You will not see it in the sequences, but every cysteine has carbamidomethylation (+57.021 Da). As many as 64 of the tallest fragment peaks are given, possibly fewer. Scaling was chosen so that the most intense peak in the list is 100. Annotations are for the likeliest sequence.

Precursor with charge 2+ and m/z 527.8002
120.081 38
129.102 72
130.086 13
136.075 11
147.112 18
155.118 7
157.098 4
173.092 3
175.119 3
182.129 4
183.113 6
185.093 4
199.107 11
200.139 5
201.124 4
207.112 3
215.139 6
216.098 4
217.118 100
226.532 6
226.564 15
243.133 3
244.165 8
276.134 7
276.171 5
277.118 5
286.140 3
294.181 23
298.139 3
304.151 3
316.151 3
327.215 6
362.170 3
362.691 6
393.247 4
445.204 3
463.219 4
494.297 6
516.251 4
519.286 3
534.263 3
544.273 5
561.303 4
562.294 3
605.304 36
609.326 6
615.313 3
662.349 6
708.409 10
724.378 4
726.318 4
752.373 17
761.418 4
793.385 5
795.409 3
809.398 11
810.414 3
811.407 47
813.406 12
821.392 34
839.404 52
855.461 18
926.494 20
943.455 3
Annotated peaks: y1 (147.112), y2 (294.181), y3 (393.247), y4 (494.297), y5 (609.326), y7 (855.461), y8 (926.494), b2 (200.139), b5 (561.303), b6 (662.349), b7 (761.418), y1-H2O (129.102), y1-NH3 (130.086), y2-H2O (276.171), b2-H2O (182.129), b2-NH3 (183.113), b5-NH3 (544.273), prec-NH3++ (519.286), internal VDT-H2O (298.139), internal VDT (316.151), internal FVD (362.170), internal FVDT (463.219), imm. F (120.081)
Candidate: KAFVDTVFK
ID confidence: 0.99
Alternative assignments: none in contention
Monoisotopic mass: 1053.5859 Da
Precursor mass error: -0.0 ppm
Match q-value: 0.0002

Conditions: Derived from Fervidobacterium changbaicum. Recorded for this sample: strain: CBS-1; genome: CP026721. The proteins underwent trypsin digestion. Instrument used: Orbitrap Exploris 480.